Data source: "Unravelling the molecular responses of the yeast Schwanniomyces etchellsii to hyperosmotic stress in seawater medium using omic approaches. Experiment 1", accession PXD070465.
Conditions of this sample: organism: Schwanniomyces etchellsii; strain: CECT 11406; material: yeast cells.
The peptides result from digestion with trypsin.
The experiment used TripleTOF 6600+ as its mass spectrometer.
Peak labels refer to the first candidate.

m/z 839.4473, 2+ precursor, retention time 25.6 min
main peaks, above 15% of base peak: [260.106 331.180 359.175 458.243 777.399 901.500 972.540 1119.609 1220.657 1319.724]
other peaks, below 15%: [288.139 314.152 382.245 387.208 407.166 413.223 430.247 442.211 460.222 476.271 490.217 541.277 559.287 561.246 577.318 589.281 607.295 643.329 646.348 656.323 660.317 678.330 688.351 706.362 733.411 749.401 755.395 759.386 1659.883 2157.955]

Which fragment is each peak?
- 476.271: y4
- 577.318: y5
- 733.411: y7
- 901.500: y9
- 972.540: y10
- 1119.609: y11
- 1220.657: y12
- 1319.724: y13
- 260.106: b3
- 359.175: b4
- 458.243: b5
- 559.287: b6
- 706.362: b7
- 777.399: b8
- 541.277: b6-H2O
- 688.351: b7-H2O
- 759.386: b8-H2O
- 331.180: a4
- 430.247: a5
- 749.401: a8
- 288.139: int GMV
- 387.208: int GMVV

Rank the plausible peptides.
AGMVVTFAPAGVTTEVK
P(correct): 0.99

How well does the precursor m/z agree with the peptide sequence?
Referenced to the computed m/z of 839.4476, the error is -0.4 ppm.

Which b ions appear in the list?
b3, b4, b5, b6, b7 and b8.

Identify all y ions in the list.
y4, y5, y7, y9, y10, y11, y12 and y13.

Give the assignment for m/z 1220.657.
The ion y12 accounts for m/z 1220.657: the last 12 residues (TFAPAGVTTEVK), charge 1+.